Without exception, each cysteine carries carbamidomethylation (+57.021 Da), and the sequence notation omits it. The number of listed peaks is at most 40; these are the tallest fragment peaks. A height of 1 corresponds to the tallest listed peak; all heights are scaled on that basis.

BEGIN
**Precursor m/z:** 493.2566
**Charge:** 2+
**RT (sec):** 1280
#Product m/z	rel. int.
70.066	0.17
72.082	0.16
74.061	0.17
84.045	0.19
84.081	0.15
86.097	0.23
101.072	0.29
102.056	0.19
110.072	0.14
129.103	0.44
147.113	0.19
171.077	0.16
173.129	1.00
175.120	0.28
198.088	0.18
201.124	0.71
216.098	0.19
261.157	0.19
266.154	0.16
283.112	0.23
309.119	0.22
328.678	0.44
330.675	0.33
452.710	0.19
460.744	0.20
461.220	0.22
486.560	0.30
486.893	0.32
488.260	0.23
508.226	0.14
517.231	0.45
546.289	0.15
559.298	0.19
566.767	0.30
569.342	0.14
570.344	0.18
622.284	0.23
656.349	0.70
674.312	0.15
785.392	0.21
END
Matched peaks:
y1: 175.120
y6: 488.260
y7: 559.298
y8: 656.349
y8++: 328.678
y9: 785.392
b2: 201.124
a1: 74.061
a2: 173.129
imm. P: 70.066
imm. V: 72.082
imm. E-H2O: 84.045
imm. E: 102.056
Candidates, best first:
1) TVEPAGGAGAR | very high
PTMs: none
Theoretical neutral mass: 984.4989 Da
Mass error: -0.2 ppm
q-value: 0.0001
Source protein: phenylalanine--tRNA ligase (Esi_0024_0158, D8LJA1)
Protein positions: 102-112
Protein's organism: Ectocarpus siliculosus
Neutral mass: 984.499 Da

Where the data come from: Organism(s): Ectocarpus siliculosus. Sample details: strain: Ec32; material: histones from isolated nuclei; extract: acid-extracted histones, SDS-PAGE gel band, protease digest. enzyme=trypsin. Acquired on Q Exactive HF-X with HCD.